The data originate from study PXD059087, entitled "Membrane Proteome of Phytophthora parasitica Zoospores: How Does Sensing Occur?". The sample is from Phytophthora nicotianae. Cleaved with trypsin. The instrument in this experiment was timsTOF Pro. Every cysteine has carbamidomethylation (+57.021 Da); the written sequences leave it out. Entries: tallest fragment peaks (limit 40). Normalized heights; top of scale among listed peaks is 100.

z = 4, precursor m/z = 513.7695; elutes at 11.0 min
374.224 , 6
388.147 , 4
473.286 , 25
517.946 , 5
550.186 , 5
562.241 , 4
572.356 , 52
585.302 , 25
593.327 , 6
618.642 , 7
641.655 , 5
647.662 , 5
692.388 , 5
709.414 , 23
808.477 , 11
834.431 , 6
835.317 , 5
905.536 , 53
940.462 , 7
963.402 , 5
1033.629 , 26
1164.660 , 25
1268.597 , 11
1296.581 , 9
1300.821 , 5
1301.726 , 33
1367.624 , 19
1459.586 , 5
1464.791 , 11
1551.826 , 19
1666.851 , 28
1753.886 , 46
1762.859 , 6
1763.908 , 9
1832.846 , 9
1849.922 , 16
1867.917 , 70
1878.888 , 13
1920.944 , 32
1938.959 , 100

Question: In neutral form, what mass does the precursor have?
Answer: The expression (m/z − 1.00728) × 4 evaluates to 2051.049 Da.

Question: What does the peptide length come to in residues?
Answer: 18 residues in total.

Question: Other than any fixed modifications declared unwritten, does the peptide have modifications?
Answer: No modifications to list.

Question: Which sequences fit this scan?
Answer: IANSDSYHMKPVHVVQAR
Probability: 99%

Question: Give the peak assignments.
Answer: 1938.959 -> y17, 1867.917 -> y16, 905.536 -> y8, 572.356 -> y5, 1753.886 -> y15, 1301.726 -> y11, 1920.944 -> y17-H2O, 1666.851 -> y14, 1033.629 -> y9, 585.302 -> y15³⁺, 473.286 -> y4, 1164.660 -> y10, 709.414 -> y6, 1551.826 -> y13, 1849.922 -> y16-H2O, 808.477 -> y7, 1464.791 -> y12, 517.946 -> y13³⁺, 692.388 -> y6-NH3, 388.147 -> int. ANSD